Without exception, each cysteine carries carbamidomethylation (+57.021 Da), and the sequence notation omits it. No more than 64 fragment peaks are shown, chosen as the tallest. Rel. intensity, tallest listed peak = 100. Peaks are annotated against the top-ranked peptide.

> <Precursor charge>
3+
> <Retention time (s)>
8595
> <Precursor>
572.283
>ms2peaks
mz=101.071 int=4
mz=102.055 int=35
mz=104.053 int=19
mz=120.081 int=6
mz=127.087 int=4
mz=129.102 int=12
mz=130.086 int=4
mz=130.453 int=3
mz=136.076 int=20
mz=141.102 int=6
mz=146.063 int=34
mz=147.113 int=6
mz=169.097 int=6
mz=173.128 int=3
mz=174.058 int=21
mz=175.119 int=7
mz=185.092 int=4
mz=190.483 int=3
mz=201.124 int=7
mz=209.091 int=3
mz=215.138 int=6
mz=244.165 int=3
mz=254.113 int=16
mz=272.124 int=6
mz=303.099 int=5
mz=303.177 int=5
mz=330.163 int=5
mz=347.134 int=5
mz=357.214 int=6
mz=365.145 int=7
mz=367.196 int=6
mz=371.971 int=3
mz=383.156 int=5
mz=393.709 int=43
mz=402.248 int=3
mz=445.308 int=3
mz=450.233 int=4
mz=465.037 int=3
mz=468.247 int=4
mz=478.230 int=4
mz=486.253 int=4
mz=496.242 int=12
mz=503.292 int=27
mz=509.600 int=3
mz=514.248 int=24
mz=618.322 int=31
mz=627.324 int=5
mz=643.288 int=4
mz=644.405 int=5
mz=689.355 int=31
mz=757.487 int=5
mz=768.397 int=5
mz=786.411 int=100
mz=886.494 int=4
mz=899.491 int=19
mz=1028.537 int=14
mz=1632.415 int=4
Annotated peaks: 175.119 -> y1 +R; 303.177 -> y2 +Q; 402.248 -> y3 +V; 503.292 -> y4 +T; 618.322 -> y5 +D; 689.355 -> y6 +A; 786.411 -> y7 +P; 393.709 -> y7²⁺; 899.491 -> y8 +L; 1028.537 -> y9 +E; 174.058 -> b1 +[Acetyl]-M; 303.099 -> b2 +E; 768.397 -> y7-H2O; 146.063 -> a1; 141.102 -> int. PA-CO; 169.097 -> int. PA; 173.128 -> int. SL-CO; 185.092 -> int. PS; 201.124 -> int. SL; 254.113 -> int. PSS-H2O; 272.124 -> int. PSS; 330.163 -> int. SLE; 514.248 -> int. PSSLE; 101.071 -> imm. Q; 102.055 -> imm. E; 104.053 -> imm. M
Shortlist: {"[Acetyl]-MEPSSLELPADTVQR": "99%"}
Formula: C72H119N19O27S | Monoisotopic mass: 1713.8244 Da | Source protein: Kynureninase (KYNU, Q16719) | Species: Homo sapiens | Neutral mass: 1713.827 Da

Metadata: The origin of the sample is Homo sapiens. Experimental condition: method: Q Exactive, LC-MS/MS. Protein digestion was performed with trypsin. Precursor fragmentation: HCD.